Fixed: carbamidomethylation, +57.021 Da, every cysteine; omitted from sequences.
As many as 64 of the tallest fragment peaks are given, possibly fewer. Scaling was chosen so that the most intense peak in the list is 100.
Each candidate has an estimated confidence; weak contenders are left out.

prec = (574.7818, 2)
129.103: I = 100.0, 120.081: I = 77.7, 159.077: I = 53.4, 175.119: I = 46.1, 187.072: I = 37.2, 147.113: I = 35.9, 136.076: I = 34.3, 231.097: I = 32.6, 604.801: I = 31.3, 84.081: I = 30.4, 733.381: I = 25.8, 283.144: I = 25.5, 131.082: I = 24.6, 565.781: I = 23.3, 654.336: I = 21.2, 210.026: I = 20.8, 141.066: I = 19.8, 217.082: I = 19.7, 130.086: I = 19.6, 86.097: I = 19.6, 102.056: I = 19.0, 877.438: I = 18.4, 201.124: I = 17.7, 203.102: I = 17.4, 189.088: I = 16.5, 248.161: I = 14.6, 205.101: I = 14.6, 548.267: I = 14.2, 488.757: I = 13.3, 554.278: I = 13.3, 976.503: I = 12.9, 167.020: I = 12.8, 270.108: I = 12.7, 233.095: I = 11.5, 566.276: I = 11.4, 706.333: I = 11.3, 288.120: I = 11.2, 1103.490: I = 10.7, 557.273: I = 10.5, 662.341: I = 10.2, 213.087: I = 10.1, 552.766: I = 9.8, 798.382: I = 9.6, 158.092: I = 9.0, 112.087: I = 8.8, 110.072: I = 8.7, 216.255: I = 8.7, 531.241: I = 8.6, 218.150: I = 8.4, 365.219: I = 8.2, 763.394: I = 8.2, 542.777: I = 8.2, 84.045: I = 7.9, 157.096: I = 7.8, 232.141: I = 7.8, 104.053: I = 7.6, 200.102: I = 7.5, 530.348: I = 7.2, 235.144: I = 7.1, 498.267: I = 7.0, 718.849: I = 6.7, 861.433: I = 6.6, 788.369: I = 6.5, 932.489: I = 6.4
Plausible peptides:
1) SEAQAETSLGR - 0.99
PTMs: none | Monoisotopic mass: 1147.5469 Da | Matched intensity: 22% | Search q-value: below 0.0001 | Species: Ectocarpus siliculosus | Neutral mass: 1147.549 Da | Residues whose order the peaks leave open: S1-E2, E6-L9
Interpreted peaks:
129.103: I = 100.0 ?, 120.081: I = 77.7 ?, 159.077: I = 53.4 ?, 175.119: I = 46.1 y1, 187.072: I = 37.2 ?, 147.113: I = 35.9 ?, 136.076: I = 34.3 ?, 231.097: I = 32.6 ?, 604.801: I = 31.3 ?, 84.081: I = 30.4 ?, 733.381: I = 25.8 y7, 283.144: I = 25.5 ?, 131.082: I = 24.6 ?, 565.781: I = 23.3 prec-H2O++, 654.336: I = 21.2 ?, 210.026: I = 20.8 ?, 141.066: I = 19.8 ?, 217.082: I = 19.7 b2, 130.086: I = 19.6 ?, 86.097: I = 19.6 L/I immonium, 102.056: I = 19.0 E immonium, 877.438: I = 18.4 ?, 201.124: I = 17.7 ?, 203.102: I = 17.4 ?, 189.088: I = 16.5 a2, 248.161: I = 14.6 ?, 205.101: I = 14.6 ?, 548.267: I = 14.2 ?, 488.757: I = 13.3 ?, 554.278: I = 13.3 ?, 976.503: I = 12.9 ?, 167.020: I = 12.8 ?, 270.108: I = 12.7 b3-H2O, 233.095: I = 11.5 ?, 566.276: I = 11.4 prec-NH3++, 706.333: I = 11.3 ?, 288.120: I = 11.2 b3, 1103.490: I = 10.7 ?, 557.273: I = 10.5 ?, 662.341: I = 10.2 y6, 213.087: I = 10.1 ?, 552.766: I = 9.8 ?, 798.382: I = 9.6 ?, 158.092: I = 9.0 y1-NH3, 112.087: I = 8.8 R-NH3 immonium, 110.072: I = 8.7 ?, 216.255: I = 8.7 ?, 531.241: I = 8.6 ?, 218.150: I = 8.4 ?, 365.219: I = 8.2 ?, 763.394: I = 8.2 ?, 542.777: I = 8.2 ?, 84.045: I = 7.9 E-H2O immonium, 157.096: I = 7.8 ?, 232.141: I = 7.8 y2, 104.053: I = 7.6 ?, 200.102: I = 7.5 ?, 530.348: I = 7.2 ?, 235.144: I = 7.1 ?, 498.267: I = 7.0 ?, 718.849: I = 6.7 ?, 861.433: I = 6.6 y8, 788.369: I = 6.5 ?, 932.489: I = 6.4 y9

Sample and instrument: Species: Ectocarpus siliculosus. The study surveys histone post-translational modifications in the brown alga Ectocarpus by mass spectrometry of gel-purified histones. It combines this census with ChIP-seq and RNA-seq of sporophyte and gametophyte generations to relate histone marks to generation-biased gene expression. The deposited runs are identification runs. Proteolytic enzyme: trypsin. Data were collected with HCD fragmentation on Q Exactive HF-X.